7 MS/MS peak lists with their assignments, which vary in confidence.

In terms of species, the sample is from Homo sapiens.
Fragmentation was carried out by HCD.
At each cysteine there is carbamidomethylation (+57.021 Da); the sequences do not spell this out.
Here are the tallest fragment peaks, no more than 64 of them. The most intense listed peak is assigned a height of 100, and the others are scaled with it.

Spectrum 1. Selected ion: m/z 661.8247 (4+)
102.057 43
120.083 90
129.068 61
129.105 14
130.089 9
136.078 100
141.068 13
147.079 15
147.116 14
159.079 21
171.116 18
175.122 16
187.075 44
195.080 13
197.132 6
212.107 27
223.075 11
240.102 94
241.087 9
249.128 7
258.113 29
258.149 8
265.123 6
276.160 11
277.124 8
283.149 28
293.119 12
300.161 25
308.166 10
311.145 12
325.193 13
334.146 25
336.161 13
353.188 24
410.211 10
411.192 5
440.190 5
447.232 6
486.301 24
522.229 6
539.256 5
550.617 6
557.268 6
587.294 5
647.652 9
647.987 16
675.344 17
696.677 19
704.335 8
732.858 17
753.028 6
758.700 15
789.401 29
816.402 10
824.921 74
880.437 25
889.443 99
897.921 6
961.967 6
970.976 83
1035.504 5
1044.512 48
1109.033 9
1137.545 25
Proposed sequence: EQLGEFYEALDCLRIPKSDVVY
Posterior probability: 60%
Alternatives: anything else [40%]
Peak annotations:
102.057 43 none
120.083 90 none
129.068 61 none
129.105 14 none
130.089 9 none
136.078 100 none
141.068 13 none
147.079 15 none
147.116 14 none
159.079 21 none
171.116 18 none
175.122 16 none
187.075 44 none
195.080 13 none
197.132 6 none
212.107 27 none
223.075 11 none
240.102 94 none
241.087 9 none
249.128 7 none
258.113 29 none
258.149 8 none
265.123 6 none
276.160 11 none
277.124 8 none
283.149 28 none
293.119 12 none
300.161 25 none
308.166 10 none
311.145 12 none
325.193 13 none
334.146 25 none
336.161 13 none
353.188 24 none
410.211 10 none
411.192 5 none
440.190 5 none
447.232 6 none
486.301 24 none
522.229 6 none
539.256 5 none
550.617 6 none
557.268 6 none
587.294 5 none
647.652 9 y16^3
647.987 16 y16^3 M+1
675.344 17 y11^2
696.677 19 y17^3
704.335 8 none
732.858 17 y12^2
753.028 6 none
758.700 15 y19^3
789.401 29 y7-18
816.402 10 y14-17^2
824.921 74 y14^2
880.437 25 y15-18^2
889.443 99 y15^2
897.921 6 none
961.967 6 y16-18^2
970.976 83 y16^2
1035.504 5 y17-18^2
1044.512 48 y17^2
1109.033 9 y18^2
1137.545 25 y19^2

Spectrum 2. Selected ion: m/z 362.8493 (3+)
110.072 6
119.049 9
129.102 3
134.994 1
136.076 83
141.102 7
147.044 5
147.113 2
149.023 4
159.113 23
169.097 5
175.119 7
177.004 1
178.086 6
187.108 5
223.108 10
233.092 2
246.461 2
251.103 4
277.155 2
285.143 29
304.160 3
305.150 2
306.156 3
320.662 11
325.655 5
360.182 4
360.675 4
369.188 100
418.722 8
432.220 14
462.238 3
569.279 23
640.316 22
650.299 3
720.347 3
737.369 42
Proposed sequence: YSVPAHQER
Posterior probability: 99%
Chemical formula: C47H71N15O15; Cleavages seen: 8 of 8
Peak annotations:
110.072 6 H immonium
119.049 9 none
129.102 3 none
134.994 1 none
136.076 83 Y immonium
141.102 7 int(PA-28)
147.044 5 none
147.113 2 none
149.023 4 none
159.113 23 int(SV-28)
169.097 5 int(PA)
175.119 7 y1
177.004 1 none
178.086 6 none
187.108 5 int(SV)
223.108 10 a2
233.092 2 b2-18
246.461 2 y6^3
251.103 4 b2
277.155 2 none
285.143 29 y4^2
304.160 3 y2
305.150 2 none
306.156 3 int(PAH)
320.662 11 y5^2
325.655 5 none
360.182 4 y6-18^2
360.675 4 y6-17^2
369.188 100 y6^2
418.722 8 y7^2
432.220 14 y3
462.238 3 y8^2
569.279 23 y4
640.316 22 y5
650.299 3 none
720.347 3 y6-17
737.369 42 y6

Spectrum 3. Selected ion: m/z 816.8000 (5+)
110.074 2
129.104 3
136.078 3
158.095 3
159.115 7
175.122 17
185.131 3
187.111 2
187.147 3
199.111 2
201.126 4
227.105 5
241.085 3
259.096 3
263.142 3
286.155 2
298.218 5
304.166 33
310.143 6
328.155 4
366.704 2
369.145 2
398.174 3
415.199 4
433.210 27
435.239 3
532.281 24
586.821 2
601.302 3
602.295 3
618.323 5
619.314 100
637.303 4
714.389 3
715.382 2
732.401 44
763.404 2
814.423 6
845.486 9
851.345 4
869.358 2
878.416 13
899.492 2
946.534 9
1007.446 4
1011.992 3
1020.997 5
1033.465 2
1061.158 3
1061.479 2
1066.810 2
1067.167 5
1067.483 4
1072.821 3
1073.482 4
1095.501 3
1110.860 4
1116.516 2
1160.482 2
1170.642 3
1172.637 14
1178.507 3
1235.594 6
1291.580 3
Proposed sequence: RM[+15.9949]EPGETIVEALQREVKEEAGLHCEPETLLSVEER
Posterior probability: 90%
Chemical formula: C171H283N49O62S2; Cleavages seen: 9 of 34
Peak annotations:
110.074 2 H immonium
129.104 3 none
136.078 3 none
158.095 3 y1-17
159.115 7 int(SV-28)
175.122 17 y1
185.131 3 int(AL)
187.111 2 int(SV)
187.147 3 none
199.111 2 int(EP-28)
201.126 4 int(LS)
227.105 5 int(EP)
241.085 3 int(EE-18)
259.096 3 int(EE)
263.142 3 none
286.155 2 y2-18
298.218 5 none
304.166 33 y2
310.143 6 int(PET-18)
328.155 4 int(PET)
366.704 2 y6^2
369.145 2 none
398.174 3 none
415.199 4 y3-18
433.210 27 y3
435.239 3 none
532.281 24 y4
586.821 2 y10^2
601.302 3 y5-18
602.295 3 none
618.323 5 none
619.314 100 y5
637.303 4 none
714.389 3 y6-18
715.382 2 none
732.401 44 y6
763.404 2 none
814.423 6 none
845.486 9 y7
851.345 4 none
869.358 2 none
878.416 13 none
899.492 2 none
946.534 9 y8
1007.446 4 none
1011.992 3 none
1020.997 5 none
1033.465 2 none
1061.158 3 none
1061.479 2 none
1066.810 2 none
1067.167 5 none
1067.483 4 none
1072.821 3 none
1073.482 4 none
1095.501 3 none
1110.860 4 none
1116.516 2 none
1160.482 2 none
1170.642 3 none
1172.637 14 y10
1178.507 3 none
1235.594 6 none
1291.580 3 none

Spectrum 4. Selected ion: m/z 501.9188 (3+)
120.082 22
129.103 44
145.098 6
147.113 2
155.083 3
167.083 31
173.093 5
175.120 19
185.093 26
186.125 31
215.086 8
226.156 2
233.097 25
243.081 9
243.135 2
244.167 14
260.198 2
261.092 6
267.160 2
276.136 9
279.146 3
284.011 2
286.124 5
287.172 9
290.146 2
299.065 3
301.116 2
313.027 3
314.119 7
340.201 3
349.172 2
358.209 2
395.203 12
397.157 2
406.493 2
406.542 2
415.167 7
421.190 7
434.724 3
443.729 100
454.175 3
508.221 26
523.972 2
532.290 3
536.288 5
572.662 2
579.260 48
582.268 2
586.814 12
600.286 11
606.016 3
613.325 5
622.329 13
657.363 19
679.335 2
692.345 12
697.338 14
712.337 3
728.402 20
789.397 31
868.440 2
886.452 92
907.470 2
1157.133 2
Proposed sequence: EMATGKPPLASMDR
Posterior probability: 99%
Chemical formula: C62H106N18O21S2; Cleavages seen: 11 of 13
Peak annotations:
120.082 22 none
129.103 44 none
145.098 6 int(AT-28)
147.113 2 none
155.083 3 int(AT-18)
167.083 31 none
173.093 5 int(AT)
175.120 19 y1
185.093 26 none
186.125 31 int(GK)
215.086 8 none
226.156 2 int(KP)
233.097 25 a2
243.081 9 b2-18
243.135 2 none
244.167 14 none
260.198 2 none
261.092 6 b2
267.160 2 none
276.136 9 none
279.146 3 none
284.011 2 none
286.124 5 none
287.172 9 int(TGK)
290.146 2 y2
299.065 3 none
301.116 2 none
313.027 3 none
314.119 7 b3-18
340.201 3 none
349.172 2 b7-18^2
358.209 2 int(ATGK)
395.203 12 y7^2
397.157 2 none
406.493 2 none
406.542 2 none
415.167 7 b4-18
421.190 7 y3
434.724 3 y8-18^2
443.729 100 y8^2
454.175 3 none
508.221 26 y4
523.972 2 none
532.290 3 none
536.288 5 y10^2
572.662 2 none
579.260 48 y5
582.268 2 none
586.814 12 y11^2
600.286 11 b6-18
606.016 3 none
613.325 5 y12-18^2
622.329 13 y12^2
657.363 19 none
679.335 2 y13-17^2
692.345 12 y6
697.338 14 b7-18
712.337 3 none
728.402 20 none
789.397 31 y7
868.440 2 y8-18
886.452 92 y8
907.470 2 b9-18
1157.133 2 none

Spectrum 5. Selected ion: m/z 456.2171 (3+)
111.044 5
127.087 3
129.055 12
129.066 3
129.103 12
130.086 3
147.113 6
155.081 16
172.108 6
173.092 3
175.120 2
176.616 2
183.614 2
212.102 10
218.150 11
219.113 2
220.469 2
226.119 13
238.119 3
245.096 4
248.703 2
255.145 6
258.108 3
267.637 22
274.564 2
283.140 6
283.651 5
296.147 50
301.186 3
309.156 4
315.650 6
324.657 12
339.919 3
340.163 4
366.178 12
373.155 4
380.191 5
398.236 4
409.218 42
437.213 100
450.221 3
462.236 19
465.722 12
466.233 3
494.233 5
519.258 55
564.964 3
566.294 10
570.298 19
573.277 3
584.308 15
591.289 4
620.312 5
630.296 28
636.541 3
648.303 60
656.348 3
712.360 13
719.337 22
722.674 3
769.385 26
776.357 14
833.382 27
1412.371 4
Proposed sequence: PGAPGGPGGAEGPM[+15.9949]AK
Posterior probability: 99%
Chemical formula: C57H91N17O20S; Cleavages seen: 12 of 15
Peak annotations:
111.044 5 none
127.087 3 a2
129.055 12 none
129.066 3 int(GA)
129.103 12 y1-18
130.086 3 y1-17
147.113 6 y1
155.081 16 b2
172.108 6 none
173.092 3 none
175.120 2 none
176.616 2 none
183.614 2 none
212.102 10 int(PGG)
218.150 11 y2
219.113 2 none
220.469 2 none
226.119 13 b3
238.119 3 none
245.096 4 int(PM[+15.9949])
248.703 2 none
255.145 6 none
258.108 3 int(GAE)
267.637 22 none
274.564 2 none
283.140 6 int(GAPG)
283.651 5 none
296.147 50 none
301.186 3 y3-64
309.156 4 int(PGGP)
315.650 6 y6-18^2
324.657 12 y6^2
339.919 3 none
340.163 4 none
366.178 12 int(PGGPG)
373.155 4 int(GPM[+15.9949]A)
380.191 5 b5
398.236 4 y4-64
409.218 42 a6
437.213 100 b6
450.221 3 p-18^3
462.236 19 y4
465.722 12 y10^2
466.233 3 none
494.233 5 y11^2
519.258 55 y5
564.964 3 none
566.294 10 none
570.298 19 none
573.277 3 b8-18
584.308 15 y6-64
591.289 4 b8
620.312 5 a9
630.296 28 b9-18
636.541 3 none
648.303 60 b9
656.348 3 none
712.360 13 y8-64
719.337 22 b10
722.674 3 none
769.385 26 y9-64
776.357 14 y8
833.382 27 y9
1412.371 4 none

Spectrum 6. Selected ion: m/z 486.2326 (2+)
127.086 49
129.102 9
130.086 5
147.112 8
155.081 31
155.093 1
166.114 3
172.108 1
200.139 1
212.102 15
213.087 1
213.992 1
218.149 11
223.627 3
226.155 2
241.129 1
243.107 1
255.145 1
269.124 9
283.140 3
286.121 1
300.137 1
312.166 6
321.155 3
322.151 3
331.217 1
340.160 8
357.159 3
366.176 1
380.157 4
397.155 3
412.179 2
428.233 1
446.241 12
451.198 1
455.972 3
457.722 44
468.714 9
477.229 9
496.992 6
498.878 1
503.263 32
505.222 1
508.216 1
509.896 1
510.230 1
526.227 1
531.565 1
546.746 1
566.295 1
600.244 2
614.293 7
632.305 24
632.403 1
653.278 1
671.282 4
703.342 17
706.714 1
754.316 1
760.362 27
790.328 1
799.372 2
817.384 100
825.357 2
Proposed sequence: GPGGAEGPMAK
Posterior probability: 99%
Chemical formula: C40H66N12O14S; Cleavages seen: 9 of 10
Peak annotations:
127.086 49 a2
129.102 9 y1-18
130.086 5 y1-17
147.112 8 y1
155.081 31 b2
155.093 1 none
166.114 3 none
172.108 1 none
200.139 1 y2-18
212.102 15 b3
213.087 1 none
213.992 1 none
218.149 11 y2
223.627 3 none
226.155 2 none
241.129 1 a4
243.107 1 none
255.145 1 none
269.124 9 b4
283.140 3 int(PGGA)
286.121 1 int(GPM)
300.137 1 int(PMA)
312.166 6 a5
321.155 3 none
322.151 3 b5-18
331.217 1 none
340.160 8 b5
357.159 3 int(GPMA)
366.176 1 none
380.157 4 none
397.155 3 none
412.179 2 int(PGGAE)
428.233 1 y4-18
446.241 12 y4
451.198 1 none
455.972 3 none
457.722 44 y10^2
468.714 9 none
477.229 9 p-18^2
496.992 6 none
498.878 1 none
503.263 32 y5
505.222 1 none
508.216 1 b7-18
509.896 1 none
510.230 1 none
526.227 1 b7
531.565 1 none
546.746 1 none
566.295 1 none
600.244 2 none
614.293 7 y6-18
632.305 24 y6
632.403 1 none
653.278 1 none
671.282 4 none
703.342 17 y7
706.714 1 none
754.316 1 b9
760.362 27 y8
790.328 1 none
799.372 2 y9-18
817.384 100 y9
825.357 2 b10

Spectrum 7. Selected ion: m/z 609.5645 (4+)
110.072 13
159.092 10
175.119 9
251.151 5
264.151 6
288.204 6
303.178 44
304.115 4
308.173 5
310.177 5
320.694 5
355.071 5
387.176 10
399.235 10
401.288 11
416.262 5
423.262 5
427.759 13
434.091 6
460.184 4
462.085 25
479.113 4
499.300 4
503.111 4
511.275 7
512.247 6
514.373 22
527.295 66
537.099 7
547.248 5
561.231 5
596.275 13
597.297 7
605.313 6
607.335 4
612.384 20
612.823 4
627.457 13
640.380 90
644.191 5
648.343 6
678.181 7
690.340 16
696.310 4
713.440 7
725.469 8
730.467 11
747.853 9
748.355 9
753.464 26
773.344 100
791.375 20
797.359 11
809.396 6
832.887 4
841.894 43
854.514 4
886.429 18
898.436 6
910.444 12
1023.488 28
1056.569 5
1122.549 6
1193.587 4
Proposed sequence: RIEQLLTSDWAVHIPEEDQR
Posterior probability: 99%
Chemical formula: C106H167N31O35; Cleavages seen: 15 of 19
Peak annotations:
110.072 13 H immonium
159.092 10 W immonium
175.119 9 y1
251.151 5 int(HI)
264.151 6 b4^2
288.204 6 none
303.178 44 y2
304.115 4 int(TSD)
308.173 5 int(AVH)
310.177 5 none
320.694 5 b5^2
355.071 5 none
387.176 10 y6^2
399.235 10 b3
401.288 11 none
416.262 5 none
423.262 5 none
427.759 13 b7^2
434.091 6 none
460.184 4 int(SDWA)
462.085 25 none
479.113 4 none
499.300 4 a4
503.111 4 none
511.275 7 none
512.247 6 y8^2
514.373 22 none
527.295 66 b4
537.099 7 none
547.248 5 y4
561.231 5 none
596.275 13 none
597.297 7 y10^2
605.313 6 p-17^4
607.335 4 none
612.384 20 a5
612.823 4 b10-18^2
627.457 13 none
640.380 90 b5
644.191 5 none
648.343 6 b11-18^2
678.181 7 none
690.340 16 y11^2
696.310 4 none
713.440 7 none
725.469 8 a6
730.467 11 none
747.853 9 y12^2
748.355 9 y12^2 M+1
753.464 26 b6
773.344 100 y6
791.375 20 y13^2
797.359 11 none
809.396 6 none
832.887 4 y14-18^2
841.894 43 y14^2
854.514 4 b7
886.429 18 y7
898.436 6 y15^2
910.444 12 none
1023.488 28 y8
1056.569 5 b9
1122.549 6 y9
1193.587 4 y10